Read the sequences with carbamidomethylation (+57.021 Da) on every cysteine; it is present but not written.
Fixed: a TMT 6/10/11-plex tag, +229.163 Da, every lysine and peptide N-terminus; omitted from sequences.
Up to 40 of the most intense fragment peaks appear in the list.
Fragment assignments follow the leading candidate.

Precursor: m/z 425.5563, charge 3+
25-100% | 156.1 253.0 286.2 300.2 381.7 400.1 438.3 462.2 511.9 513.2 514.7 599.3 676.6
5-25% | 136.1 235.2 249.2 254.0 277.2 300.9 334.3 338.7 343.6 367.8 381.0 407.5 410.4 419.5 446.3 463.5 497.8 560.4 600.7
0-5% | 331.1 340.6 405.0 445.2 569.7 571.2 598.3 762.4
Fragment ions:
y_1: 156.1
y_2: 253.0
y_3: 400.1
y_4: 513.2
y_5++: 338.7
y_6++: 407.5
b_1: 331.1
b_2: 462.2
b_3: 599.3
b_3++: 300.2
b_4: 762.4
b_4++: 381.7
b_5++: 438.3
b_6++: 511.9
b_7++: 560.4
y_2-H2O: 235.2
b_2-NH3: 445.2
a_3: 571.2
p-H2O+++: 419.5
imm Y: 136.1
Top candidate: TMHYIFPH (99%)
PTMs: only the fixed ones
Formula: C58[13C]4H88N13[15N]O13S
Monoisotopic mass: 1273.6481 Da
Error: -0.8 ppm
Explained intensity: 72%
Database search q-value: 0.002
Observed mass: 1273.647 Da
Peptide ends: one end was not made by the enzyme

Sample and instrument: The study's record names Homo sapiens and Mus musculus. Sample details: material: hippocampus; tmt channels: Ubqln2 knockout and wild type littermates mixed; method: TMT10-plex SPS-MS3, Orbitrap Fusion; fraction: 2. Enzymatic digestion was performed using trypsin. MS/MS fragmentation: CID. Expect fragment mass errors of up to 0.5 m/z.